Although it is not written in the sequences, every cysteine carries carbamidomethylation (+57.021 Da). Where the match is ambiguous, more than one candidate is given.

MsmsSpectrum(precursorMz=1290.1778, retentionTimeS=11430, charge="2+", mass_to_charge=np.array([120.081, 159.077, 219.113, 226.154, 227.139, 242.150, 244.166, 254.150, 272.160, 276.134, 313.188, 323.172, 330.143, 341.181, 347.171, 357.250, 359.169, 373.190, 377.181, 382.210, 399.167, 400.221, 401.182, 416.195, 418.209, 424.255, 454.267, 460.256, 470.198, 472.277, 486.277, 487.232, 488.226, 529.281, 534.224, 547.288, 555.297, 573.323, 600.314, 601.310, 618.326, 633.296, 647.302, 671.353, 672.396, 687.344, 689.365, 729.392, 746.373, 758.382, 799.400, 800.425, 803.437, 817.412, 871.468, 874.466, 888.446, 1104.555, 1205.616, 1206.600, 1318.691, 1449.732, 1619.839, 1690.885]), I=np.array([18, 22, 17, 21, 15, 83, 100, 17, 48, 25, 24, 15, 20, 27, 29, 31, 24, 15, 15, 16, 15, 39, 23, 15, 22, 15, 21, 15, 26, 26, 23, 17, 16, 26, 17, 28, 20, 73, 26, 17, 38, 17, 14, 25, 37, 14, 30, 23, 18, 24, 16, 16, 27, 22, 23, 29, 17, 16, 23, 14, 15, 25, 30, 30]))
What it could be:
1. SALQFAASIAGLMITTEAMVTDLPK, 0.99
Chemical formula: C114H191N27O36S2
Theoretical neutral mass: 2578.3386 Da
Precursor mass error: +0.9 ppm
Explained intensity: 71%
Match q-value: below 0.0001
Protein's organism: Proteus mirabilis
Measured neutral mass: 2578.341 Da
Residues the ladder does not order: S1-A2, S8-I9, G11-L12, T16-E17, P24-K25
Identified fragments: y2 = 244.166, y3 = 357.250, y4 = 472.277, y5 = 573.323, y6 = 672.396, y7 = 803.437, y8 = 874.466, y10 = 1104.555, y11 = 1205.616, y12 = 1318.691, y13 = 1449.732, y15 = 1619.839, y16 = 1690.885, b2 = 159.077, b3 = 272.160, b4 = 400.221, b5 = 547.288, b6 = 618.326, b7 = 689.365, y2-H2O = 226.154, y2-NH3 = 227.139, y4-H2O = 454.267, b3-H2O = 254.150, b4-H2O = 382.210, b5-H2O = 529.281, b6-H2O = 600.314, b7-H2O = 671.353, b8-H2O = 758.382, b9-H2O = 871.468, int FA = 219.113, int LQ = 242.150, int QF = 276.134, int ALQ = 313.188, int QFA = 347.171, int AGLM = 373.190, int FAAS = 377.181, int QFAA = 418.209, int ALQF = 460.256, imm(F) = 120.081

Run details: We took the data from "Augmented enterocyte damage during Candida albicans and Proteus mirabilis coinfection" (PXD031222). Species listed for the study: Candida albicans and Proteus mirabilis HI4320. Experimental condition: strain: HI4320; medium: KBM cell culture medium; treatment: none (unconditioned medium); time: 5 h. Digested with trypsin. The experiment used Q Exactive HF as its mass spectrometer.